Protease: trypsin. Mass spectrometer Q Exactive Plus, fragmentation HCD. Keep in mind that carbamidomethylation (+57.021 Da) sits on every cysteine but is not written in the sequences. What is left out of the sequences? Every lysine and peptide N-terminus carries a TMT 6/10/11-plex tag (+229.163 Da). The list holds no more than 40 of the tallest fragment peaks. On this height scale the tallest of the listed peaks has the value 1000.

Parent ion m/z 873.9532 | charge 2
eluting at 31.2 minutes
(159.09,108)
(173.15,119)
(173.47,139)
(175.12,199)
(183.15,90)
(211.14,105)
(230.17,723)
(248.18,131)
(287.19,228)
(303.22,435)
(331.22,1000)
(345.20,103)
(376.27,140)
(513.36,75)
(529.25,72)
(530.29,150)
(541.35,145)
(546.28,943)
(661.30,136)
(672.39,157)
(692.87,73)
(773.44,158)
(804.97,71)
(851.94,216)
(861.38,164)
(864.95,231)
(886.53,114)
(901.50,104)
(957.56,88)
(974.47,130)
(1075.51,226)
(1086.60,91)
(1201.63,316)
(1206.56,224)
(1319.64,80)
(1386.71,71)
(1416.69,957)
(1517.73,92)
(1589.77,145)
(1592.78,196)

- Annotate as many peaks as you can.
  175.12: y(1) +R
546.28: y(4) +QGW
661.30: y(5) +D
861.38: y(7) +AE
974.47: y(8) +L
1075.51: y(9) +T
1206.56: y(10) +M
1319.64: y(11) +L
1416.69: y(12) +P
331.22: b(1) +T
541.35: b(3) +PL
672.39: b(4) +M
773.44: b(5) +T
886.53: b(6) +L
957.56: b(7) +A
1086.60: b(8) +E
1201.63: b(9) +D
1386.71: b(11) +QG
529.25: y(4)-17
303.22: a(1)
513.36: a(3)
864.95: prec-18^2
183.15: PL-28 internal
211.14: PL internal
159.09: immonium W
230.17: whole tag

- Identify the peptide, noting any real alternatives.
  TPLMTLAEDQGWR
Conf.: almost certain
Also possible: -